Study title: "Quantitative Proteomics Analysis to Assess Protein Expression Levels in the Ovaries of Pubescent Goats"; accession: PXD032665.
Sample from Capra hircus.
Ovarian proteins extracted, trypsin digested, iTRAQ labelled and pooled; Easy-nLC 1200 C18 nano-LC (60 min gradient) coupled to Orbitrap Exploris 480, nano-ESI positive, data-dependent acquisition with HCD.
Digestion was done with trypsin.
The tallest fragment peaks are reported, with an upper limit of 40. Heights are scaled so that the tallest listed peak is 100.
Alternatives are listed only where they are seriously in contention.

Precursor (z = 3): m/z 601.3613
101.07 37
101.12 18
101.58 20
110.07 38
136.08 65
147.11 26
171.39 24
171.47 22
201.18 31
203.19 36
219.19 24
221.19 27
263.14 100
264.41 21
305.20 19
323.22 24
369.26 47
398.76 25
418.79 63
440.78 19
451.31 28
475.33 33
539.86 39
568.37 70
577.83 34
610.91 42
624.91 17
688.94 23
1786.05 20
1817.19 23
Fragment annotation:
  263.14 y2
  369.26 b1^2+
  418.79 b2^2+
  475.33 b3^2+
  539.86 b4^2+
  568.37 b5^2+
  624.91 b6^2+
  688.94 b7^2+
  101.07 Imm-Q
  136.08 Imm-Y
Shortlist: {"[iTRAQ8plex]-K[iTRAQ8plex]VLEGLQYPF": "99%"}
Molecular formula: C72[13C]14H136N18[15N]2O21
Precursor error: +1.2 ppm
Explained intensity: 49%
Backbone bonds with an ion: 8 of 9
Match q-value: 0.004
Source protein: Nidogen-1 (NID1, A0A452FG20)
Cleavage: one end was not made by the enzyme
Residues the ladder does not order: P9-F10